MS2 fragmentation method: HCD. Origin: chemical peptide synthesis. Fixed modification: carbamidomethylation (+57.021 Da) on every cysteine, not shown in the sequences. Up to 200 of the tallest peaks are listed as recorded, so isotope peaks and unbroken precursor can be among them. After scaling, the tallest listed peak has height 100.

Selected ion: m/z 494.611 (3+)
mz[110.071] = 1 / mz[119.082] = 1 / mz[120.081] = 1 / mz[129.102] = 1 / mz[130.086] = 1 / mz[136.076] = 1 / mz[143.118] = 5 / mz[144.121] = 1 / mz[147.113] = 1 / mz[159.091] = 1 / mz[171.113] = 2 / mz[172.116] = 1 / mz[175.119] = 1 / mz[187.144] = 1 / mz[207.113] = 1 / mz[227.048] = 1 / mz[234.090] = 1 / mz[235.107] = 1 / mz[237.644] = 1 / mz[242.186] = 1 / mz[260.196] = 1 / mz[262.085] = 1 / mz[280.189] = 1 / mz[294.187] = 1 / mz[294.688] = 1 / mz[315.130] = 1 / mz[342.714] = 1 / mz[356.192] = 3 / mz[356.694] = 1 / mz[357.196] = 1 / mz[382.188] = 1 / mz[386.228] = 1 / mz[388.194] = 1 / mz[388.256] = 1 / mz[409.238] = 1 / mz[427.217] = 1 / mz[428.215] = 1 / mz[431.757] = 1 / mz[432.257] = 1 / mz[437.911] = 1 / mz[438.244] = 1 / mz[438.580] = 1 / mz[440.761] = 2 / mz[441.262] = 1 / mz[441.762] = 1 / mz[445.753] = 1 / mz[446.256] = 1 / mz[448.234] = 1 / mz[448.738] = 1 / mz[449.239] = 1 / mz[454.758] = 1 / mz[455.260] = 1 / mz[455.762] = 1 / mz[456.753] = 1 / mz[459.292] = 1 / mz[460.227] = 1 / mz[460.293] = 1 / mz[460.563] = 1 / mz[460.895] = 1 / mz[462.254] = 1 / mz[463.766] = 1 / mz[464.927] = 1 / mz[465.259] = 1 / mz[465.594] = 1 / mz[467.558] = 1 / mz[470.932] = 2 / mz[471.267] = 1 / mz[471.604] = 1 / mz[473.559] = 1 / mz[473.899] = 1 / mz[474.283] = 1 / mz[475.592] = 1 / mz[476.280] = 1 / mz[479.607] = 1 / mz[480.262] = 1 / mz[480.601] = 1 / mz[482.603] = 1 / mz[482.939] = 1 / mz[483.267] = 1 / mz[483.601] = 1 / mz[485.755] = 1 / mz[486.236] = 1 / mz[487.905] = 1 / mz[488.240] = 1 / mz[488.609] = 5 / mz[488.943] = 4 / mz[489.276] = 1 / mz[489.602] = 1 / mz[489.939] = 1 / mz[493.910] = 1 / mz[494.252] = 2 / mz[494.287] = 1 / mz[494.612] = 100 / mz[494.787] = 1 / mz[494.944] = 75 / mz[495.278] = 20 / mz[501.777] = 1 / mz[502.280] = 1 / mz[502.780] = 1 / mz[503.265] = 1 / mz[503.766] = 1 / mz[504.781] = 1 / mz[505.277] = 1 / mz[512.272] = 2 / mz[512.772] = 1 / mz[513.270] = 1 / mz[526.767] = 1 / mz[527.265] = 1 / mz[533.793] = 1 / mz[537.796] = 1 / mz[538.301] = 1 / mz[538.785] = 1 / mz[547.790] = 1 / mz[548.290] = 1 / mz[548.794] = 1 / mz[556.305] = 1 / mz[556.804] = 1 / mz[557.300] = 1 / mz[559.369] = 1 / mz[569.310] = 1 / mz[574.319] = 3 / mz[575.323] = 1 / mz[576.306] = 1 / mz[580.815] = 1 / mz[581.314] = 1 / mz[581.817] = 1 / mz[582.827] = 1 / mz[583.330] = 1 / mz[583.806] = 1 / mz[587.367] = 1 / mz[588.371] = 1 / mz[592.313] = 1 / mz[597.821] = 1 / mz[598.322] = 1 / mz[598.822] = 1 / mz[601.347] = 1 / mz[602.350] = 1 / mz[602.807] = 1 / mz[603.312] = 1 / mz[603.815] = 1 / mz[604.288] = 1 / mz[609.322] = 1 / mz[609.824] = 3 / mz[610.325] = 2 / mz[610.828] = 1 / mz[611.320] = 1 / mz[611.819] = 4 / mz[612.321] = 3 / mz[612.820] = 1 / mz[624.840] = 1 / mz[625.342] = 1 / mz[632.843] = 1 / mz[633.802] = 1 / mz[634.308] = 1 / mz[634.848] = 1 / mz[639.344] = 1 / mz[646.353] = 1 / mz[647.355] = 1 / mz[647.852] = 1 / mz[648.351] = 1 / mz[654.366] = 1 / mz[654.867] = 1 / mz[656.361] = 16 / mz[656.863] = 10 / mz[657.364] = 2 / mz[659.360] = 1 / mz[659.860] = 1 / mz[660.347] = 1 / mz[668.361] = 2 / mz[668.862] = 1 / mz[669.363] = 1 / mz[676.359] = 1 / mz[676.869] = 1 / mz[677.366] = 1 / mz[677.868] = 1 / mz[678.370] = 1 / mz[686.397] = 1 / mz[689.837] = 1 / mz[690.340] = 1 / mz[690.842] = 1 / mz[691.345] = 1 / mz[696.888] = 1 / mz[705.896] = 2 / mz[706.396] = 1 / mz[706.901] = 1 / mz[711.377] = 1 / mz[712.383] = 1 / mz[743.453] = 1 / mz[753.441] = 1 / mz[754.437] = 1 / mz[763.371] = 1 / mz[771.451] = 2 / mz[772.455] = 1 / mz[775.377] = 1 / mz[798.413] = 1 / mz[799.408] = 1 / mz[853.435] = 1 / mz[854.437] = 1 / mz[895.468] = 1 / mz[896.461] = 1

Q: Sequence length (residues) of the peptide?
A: It has 13 residues.

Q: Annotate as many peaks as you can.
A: prec+++ at 494.612; prec+++ iso1 at 494.944; prec+++ iso2 at 495.278; y11++ at 656.361; y11++ iso1 at 656.863; prec-H2O+++ at 488.609; a2 at 143.118; prec-H2O+++ iso1 at 488.943; b11++ at 611.819; y5 at 574.319; y6++ at 356.192; b11++ iso1 at 612.321; y11++ iso2 at 657.364; b2 at 171.113; y12+++ at 470.932; b12++ at 668.361; b9++ at 512.272; b7 at 771.451; y12++ at 705.896; y4 at 459.292; y1-H2O at 129.102; y1 at 147.113; y11-NH3++ at 647.852; prec-H2O+++ iso2 at 489.276; b8++ at 454.758; b5 at 587.367; b12++ iso1 at 668.862; b10++ at 547.790; b9++ iso1 at 512.772; y12+++ iso1 at 471.267; y12++ iso1 at 706.396; y11-H2O++ at 647.355; y6 at 711.377; imm. H at 110.071; y6++ iso1 at 356.694; y10++ at 582.827; y8++ at 448.234; b7 iso1 at 772.455; y5 iso1 at 575.323; y1-NH3 at 130.086; b8++ iso1 at 455.260; b11++ iso2 at 612.820; y11-NH3++ iso1 at 648.351; y5-H2O at 556.305; b8-H2O++ at 445.753; y2 at 260.196; y10++ iso1 at 583.330; y11+++ at 437.911; b10++ iso1 at 548.290; b4 at 474.283; y7 at 798.413; imm. F at 120.081; b7-H2O at 753.441; b12++ iso2 at 669.363; y8++ iso1 at 448.738; y11+++ iso1 at 438.244; y6 iso1 at 712.383; b5 iso1 at 588.371; b8-H2O++ iso1 at 446.256; b6++ at 342.714; a2 iso1 at 144.121; y4 iso1 at 460.293; y12++ iso2 at 706.901; b9++ iso2 at 513.270; y8 at 895.468; internal DAQ at 315.130; y12+++ iso2 at 471.604; b5++ at 294.187; b11-NH3++ at 603.312; b12-H2O++ iso1 at 659.860; y9++ at 504.781; y3 at 388.256; a7 at 743.453; a5 at 559.369; b12-H2O++ at 659.360; b4++ at 237.644; y6++ iso2 at 357.196; b9-H2O++ at 503.265; b7++ at 386.228; b10++ iso2 at 548.794; b2 iso1 at 172.116; y2-H2O at 242.186; b9-H2O++ iso1 at 503.766; y12-H2O++ at 696.888; b11-NH3++ iso1 at 603.815; b10-H2O++ at 538.785; b5++ iso1 at 294.688; internal DAQL at 428.215; y11+++ iso2 at 438.580; b8++ iso2 at 455.762; y8++ iso2 at 449.239

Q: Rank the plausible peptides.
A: AVFRLPSHDAQLK - 0.99